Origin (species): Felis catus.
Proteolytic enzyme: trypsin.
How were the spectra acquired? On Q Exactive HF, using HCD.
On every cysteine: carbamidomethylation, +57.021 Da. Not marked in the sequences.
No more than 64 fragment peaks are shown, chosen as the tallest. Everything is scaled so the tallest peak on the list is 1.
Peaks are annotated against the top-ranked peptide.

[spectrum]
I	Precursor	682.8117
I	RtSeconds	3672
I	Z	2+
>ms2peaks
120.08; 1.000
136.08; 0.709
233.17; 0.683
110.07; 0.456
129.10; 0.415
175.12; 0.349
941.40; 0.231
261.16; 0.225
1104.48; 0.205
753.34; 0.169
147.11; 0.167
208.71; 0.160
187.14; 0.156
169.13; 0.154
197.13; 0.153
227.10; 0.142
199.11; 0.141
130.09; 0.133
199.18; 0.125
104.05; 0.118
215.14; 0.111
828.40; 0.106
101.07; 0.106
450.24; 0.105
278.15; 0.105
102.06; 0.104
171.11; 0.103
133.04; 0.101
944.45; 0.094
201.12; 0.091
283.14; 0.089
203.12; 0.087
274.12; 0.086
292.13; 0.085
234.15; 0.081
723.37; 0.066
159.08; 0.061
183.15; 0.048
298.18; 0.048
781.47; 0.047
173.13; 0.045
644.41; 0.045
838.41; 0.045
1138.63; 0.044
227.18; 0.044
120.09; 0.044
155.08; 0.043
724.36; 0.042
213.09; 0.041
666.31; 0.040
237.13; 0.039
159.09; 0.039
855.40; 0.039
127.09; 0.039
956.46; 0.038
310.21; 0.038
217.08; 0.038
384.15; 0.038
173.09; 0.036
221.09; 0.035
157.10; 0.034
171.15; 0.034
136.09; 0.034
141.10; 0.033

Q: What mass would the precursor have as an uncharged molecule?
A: Neutral mass: 1363.609 Da; formula: (m/z − 1.00728) × 2.

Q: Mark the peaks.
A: 102.06 is E immonium, 104.05 is M immonium, 120.08 is F immonium, 129.10 is y1-H2O, 130.09 is y1-NH3, 136.08 is Y immonium, 147.11 is y1, 155.08 is int TA-H2O, 173.09 is int TA, 217.08 is int SE, 221.09 is int YG, 233.17 is a2, 261.16 is b2, 278.15 is y2, 450.24 is y4, 666.31 is y6, 753.34 is y7, 941.40 is y9, 1104.48 is y10

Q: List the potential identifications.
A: LFYGMSSETAMK
Confidence: confident